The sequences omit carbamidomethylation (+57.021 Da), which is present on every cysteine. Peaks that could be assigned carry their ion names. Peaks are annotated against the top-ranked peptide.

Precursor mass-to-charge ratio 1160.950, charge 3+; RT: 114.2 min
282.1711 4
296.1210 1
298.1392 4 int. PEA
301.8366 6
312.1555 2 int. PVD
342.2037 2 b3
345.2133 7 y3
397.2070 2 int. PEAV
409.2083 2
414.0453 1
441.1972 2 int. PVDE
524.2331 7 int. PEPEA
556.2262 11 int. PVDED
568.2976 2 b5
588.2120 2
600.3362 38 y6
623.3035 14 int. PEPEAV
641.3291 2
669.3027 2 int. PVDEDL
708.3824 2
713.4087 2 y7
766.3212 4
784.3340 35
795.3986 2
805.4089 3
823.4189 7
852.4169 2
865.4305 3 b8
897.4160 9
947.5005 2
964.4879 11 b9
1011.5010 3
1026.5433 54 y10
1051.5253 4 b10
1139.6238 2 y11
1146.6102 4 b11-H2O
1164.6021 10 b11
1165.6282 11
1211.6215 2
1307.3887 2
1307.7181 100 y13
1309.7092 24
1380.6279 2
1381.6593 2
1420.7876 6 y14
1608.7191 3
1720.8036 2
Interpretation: EVIPEPEAVSLPVDEDLDLLPALPESIPASPTK
Confidence: high, 90%
Molecular formula: C157H254N34O54
Theoretical neutral mass: 3479.8175 Da
Backbone bonds with an ion: 13 of 32
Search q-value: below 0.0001
Source protein: Involucrin repeat protein (SMACR_04816, A0A8S8ZXQ8)
Position in protein: 3000-3032
Protein's organism: Sordaria macrospora
Neutral mass: 3479.828 Da
Order not fixed by the main ion series: E1-I3, P4-E5, P6-A8, P12-L19, P21-A22, P24-S26, P28-S30, P31-K33

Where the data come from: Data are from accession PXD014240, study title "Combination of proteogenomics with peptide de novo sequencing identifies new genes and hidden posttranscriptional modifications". Organism of origin: Sordaria macrospora. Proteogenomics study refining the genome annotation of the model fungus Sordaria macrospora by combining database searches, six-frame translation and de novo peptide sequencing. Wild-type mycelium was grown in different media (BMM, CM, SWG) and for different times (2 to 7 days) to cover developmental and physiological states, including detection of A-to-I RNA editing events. Experimental condition: strain: R19027 (wild type); genotype: wild type; genome: PRJNA391581; material: mycelium; time: 7 days; medium: BMM liquid medium; method: trypsin digestion, pH 8. The proteins had been digested by trypsin.